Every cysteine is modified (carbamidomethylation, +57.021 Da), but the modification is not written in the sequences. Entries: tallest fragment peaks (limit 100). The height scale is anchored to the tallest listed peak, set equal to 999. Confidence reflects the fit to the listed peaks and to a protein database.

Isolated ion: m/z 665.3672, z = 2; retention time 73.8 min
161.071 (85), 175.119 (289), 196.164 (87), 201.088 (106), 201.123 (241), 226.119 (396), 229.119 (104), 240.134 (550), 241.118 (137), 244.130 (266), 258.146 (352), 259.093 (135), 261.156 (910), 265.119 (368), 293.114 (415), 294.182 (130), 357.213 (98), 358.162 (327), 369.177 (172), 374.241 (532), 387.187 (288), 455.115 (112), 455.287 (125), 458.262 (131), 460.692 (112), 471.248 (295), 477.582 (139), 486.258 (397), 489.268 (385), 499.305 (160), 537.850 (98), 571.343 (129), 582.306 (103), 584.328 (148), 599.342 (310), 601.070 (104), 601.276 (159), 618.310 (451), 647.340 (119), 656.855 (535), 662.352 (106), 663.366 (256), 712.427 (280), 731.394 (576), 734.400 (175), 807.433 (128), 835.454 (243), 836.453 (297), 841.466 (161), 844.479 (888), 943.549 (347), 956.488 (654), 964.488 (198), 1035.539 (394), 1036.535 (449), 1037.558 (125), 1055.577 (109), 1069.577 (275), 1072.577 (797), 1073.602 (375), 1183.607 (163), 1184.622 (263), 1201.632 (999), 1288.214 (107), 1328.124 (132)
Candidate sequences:
  KEEVLLEDINK (99%)
Calculated mass: 1328.7187 Da | Share of listed intensity explained: 68% | Protein: Uncharacterized protein (aq_378, O66700) | Protein positions: 343-353
Annotated peaks:
m/z 201.123: EV-28 internal
m/z 229.119: EV internal
m/z 240.134: b2-18
m/z 241.118: b2-17
m/z 244.130: y2-17
m/z 258.146: b2
m/z 259.093: EE internal
m/z 261.156: y2
m/z 357.213: y3-17
m/z 358.162: EEV internal
m/z 369.177: b3-18
m/z 374.241: y3
m/z 387.187: b3
m/z 455.287: EVLL internal
m/z 458.262: a4
m/z 471.248: EEVL internal
m/z 486.258: b4
m/z 489.268: y4
m/z 571.343: a5
m/z 582.306: b5-17
m/z 599.342: b5
m/z 601.276: y5-17
m/z 618.310: y5
m/z 656.855: precursor-17(2+)
m/z 712.427: b6
m/z 731.394: y6
m/z 841.466: b7
m/z 844.479: y7
m/z 943.549: y8
m/z 956.488: b8
m/z 1055.577: y9-17
m/z 1069.577: b9
m/z 1072.577: y9
m/z 1183.607: b10
m/z 1184.622: y10-17
m/z 1201.632: y10

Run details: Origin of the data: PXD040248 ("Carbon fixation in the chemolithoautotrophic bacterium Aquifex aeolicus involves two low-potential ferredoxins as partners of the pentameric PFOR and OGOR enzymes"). Organism: Aquifex aeolicus. The peptides result from digestion with trypsin. MS instrument: Q Exactive | fragmentation: HCD.